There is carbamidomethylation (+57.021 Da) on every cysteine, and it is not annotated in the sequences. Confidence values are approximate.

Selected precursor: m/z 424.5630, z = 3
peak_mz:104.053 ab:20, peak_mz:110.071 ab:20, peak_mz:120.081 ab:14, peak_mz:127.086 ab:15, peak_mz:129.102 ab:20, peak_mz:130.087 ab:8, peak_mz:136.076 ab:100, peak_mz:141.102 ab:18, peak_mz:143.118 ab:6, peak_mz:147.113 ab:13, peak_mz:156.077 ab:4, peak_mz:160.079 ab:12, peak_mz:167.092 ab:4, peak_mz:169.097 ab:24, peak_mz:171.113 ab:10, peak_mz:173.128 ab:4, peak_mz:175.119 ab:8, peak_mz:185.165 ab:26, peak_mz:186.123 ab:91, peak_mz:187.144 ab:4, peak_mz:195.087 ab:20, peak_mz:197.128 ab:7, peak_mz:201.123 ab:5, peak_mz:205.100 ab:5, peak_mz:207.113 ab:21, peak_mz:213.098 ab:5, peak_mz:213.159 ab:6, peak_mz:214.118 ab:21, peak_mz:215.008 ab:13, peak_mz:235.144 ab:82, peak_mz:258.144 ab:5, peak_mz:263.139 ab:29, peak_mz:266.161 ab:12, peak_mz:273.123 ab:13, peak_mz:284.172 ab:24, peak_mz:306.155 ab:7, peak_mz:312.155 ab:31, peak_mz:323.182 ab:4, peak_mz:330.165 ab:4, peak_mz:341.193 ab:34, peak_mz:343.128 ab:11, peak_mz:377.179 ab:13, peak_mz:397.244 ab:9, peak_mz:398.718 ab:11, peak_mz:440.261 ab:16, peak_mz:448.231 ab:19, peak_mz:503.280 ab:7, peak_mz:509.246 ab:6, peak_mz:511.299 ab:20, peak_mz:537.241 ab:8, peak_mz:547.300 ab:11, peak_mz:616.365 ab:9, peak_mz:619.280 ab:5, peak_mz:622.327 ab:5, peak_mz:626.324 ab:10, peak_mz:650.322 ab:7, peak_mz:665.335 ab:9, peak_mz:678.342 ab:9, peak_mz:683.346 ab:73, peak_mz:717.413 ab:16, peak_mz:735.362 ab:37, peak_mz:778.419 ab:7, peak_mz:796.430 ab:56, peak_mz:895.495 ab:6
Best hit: NVYVIGDAVGHK (99%)
Chemical formula: C57H90N16O17; Theoretical neutral mass: 1270.6670 Da; Explained intensity: 65%; Bond coverage: 10 of 11; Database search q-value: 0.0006; Measured neutral mass: 1270.667 Da; Residues the ladder does not order: N1-V2
Peak labels: 147.113 y1+; 284.172 y2+; 341.193 y3+; 440.261 y4+; 511.299 y5+; 626.324 y6+; 683.346 y7+; 796.430 y8+; 398.718 y8++; 895.495 y9+; 214.118 b2+; 377.179 b3+; 129.102 y1-H2O+; 130.087 y1-NH3+; 266.161 y2-H2O+; 323.182 y3-H2O+; 665.335 y7-H2O+; 778.419 y8-H2O+; 186.123 a2+; 143.118 IG-CO internal; 167.092 GH-CO internal; 171.113 IG internal; 185.165 VI-CO internal; 195.087 GH internal; 213.159 VI internal; 235.144 VY-CO internal; 263.139 VY internal; 110.071 immonium H; 136.076 immonium Y

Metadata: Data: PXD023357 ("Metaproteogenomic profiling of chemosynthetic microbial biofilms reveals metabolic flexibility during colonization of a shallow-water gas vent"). Conditions of this sample: organism: microbial mat metagenome (Epsilon- and Gammaproteobacteria); material: filamentous microbial biofilm; setting: shallow-water marine gas vent, about 3 m depth; extract: total protein, Laemmli buffer and urea, in-gel trypsin digest; method: label-free nanoLC-MS/MS, C18, Q Exactive HF, data-dependent acquisition. Proteolysis: trypsin.